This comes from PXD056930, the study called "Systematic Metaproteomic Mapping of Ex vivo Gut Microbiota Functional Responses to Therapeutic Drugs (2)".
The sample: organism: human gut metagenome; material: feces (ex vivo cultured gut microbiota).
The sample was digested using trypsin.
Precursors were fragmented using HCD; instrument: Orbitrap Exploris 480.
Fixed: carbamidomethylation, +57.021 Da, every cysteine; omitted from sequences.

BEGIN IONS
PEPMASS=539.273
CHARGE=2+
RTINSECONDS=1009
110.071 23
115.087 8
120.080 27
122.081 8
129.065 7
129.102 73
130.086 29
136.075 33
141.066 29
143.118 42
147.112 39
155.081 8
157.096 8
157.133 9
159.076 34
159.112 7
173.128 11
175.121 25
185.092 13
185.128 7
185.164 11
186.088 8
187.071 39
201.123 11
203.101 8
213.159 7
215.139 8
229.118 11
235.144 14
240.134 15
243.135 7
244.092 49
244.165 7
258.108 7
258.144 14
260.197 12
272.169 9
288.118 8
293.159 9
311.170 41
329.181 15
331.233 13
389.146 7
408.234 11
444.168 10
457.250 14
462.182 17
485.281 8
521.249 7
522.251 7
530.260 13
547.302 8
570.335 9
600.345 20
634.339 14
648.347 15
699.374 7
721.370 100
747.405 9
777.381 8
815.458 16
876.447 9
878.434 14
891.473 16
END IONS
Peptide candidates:
#1 ADGISSTDAIK: 99%
Mods: none | Elemental formula: C44H76N12O19 | Monoisotopic mass: 1076.5350 Da | Intensity explained: 42% | Bond coverage: 8 of 10 | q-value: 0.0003 | Neutral mass: 1076.531 Da | Order taken from the database: A1-D2, T7-D8
Identified fragments:
y1-18	129.102
y1-17	130.086
y1	147.112
a2	159.076
b2	187.071
int. GIS-18	240.134
b3	244.092
int. GIS	258.144
y2	260.197
int. TDA	288.118
y3	331.233
y5	547.302
y6	634.339
y7	721.370
y9	891.473